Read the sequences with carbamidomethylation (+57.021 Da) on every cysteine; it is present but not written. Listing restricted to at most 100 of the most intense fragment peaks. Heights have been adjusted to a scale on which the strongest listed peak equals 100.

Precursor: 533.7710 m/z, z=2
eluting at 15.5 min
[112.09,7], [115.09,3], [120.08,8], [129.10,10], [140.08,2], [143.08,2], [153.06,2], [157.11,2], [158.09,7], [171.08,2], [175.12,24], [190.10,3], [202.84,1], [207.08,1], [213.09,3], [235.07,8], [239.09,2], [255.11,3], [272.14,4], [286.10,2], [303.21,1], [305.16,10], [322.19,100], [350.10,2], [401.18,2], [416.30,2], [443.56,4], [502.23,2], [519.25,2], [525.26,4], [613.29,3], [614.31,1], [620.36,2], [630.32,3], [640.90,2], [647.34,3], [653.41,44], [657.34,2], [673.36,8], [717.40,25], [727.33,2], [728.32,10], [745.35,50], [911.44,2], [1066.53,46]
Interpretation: RDETKDFR (prob. 0.99)
Mods: none; Monoisotopic mass: 1065.5203 Da; Mass error: +6.7 ppm; Explained intensity: 67%; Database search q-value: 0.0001; From protein: Uncharacterized protein (TPHV1_30160, A0A0B7GZ68); Residues whose order the peaks leave open: R1-D2
Annotation:
  112.09 imm R-NH3
  120.08 imm F
  157.11 y1-H2O
  158.09 y1-NH3
  175.12 y1
  255.11 b2-NH3
  272.14 b2
  305.16 y2-NH3
  322.19 y2
  401.18 b3
  502.23 b4
  525.26 prec-NH3 2+
  613.29 b5-NH3
  630.32 b5
  728.32 b6-NH3
  745.35 b6
  1066.53 prec

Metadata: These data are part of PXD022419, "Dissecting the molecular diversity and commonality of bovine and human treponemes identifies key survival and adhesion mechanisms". The sample: material: cell pellet. The digestion used trypsin. Mass spectrometer used: Q Exactive.